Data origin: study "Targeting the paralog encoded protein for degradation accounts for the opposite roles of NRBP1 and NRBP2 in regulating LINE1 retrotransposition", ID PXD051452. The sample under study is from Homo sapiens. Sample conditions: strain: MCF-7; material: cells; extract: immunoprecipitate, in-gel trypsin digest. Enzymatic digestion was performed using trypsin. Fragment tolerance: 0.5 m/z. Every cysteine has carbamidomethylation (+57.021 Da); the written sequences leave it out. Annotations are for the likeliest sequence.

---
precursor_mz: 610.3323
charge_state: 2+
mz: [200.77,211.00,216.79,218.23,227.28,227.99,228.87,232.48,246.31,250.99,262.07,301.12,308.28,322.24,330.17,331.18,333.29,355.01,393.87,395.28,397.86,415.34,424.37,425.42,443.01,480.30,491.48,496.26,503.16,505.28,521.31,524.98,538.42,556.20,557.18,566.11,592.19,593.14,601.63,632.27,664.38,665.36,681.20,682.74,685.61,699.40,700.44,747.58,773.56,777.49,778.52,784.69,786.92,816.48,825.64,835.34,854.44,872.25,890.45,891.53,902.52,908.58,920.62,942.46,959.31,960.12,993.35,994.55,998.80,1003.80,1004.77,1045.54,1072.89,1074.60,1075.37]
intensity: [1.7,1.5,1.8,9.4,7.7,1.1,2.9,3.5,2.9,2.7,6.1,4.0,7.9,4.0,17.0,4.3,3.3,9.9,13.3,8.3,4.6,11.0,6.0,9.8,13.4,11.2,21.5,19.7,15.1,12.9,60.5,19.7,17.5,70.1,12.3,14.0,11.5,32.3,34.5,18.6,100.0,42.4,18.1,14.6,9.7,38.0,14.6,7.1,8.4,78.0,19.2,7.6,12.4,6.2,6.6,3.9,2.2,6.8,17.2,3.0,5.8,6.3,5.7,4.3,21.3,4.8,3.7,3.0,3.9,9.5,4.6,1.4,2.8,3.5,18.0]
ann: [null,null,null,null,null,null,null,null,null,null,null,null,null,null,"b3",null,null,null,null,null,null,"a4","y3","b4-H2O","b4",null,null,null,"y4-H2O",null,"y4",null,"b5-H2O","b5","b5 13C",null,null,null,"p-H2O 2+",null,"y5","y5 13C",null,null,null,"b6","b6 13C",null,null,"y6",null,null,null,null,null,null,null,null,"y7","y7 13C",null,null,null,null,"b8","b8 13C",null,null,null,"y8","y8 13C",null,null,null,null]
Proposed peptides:
1. TDLLLE[+14.0157]PYNK: 90%
Calculated monoisotopic mass: 1218.6496 Da | Mass error: +0.4 ppm | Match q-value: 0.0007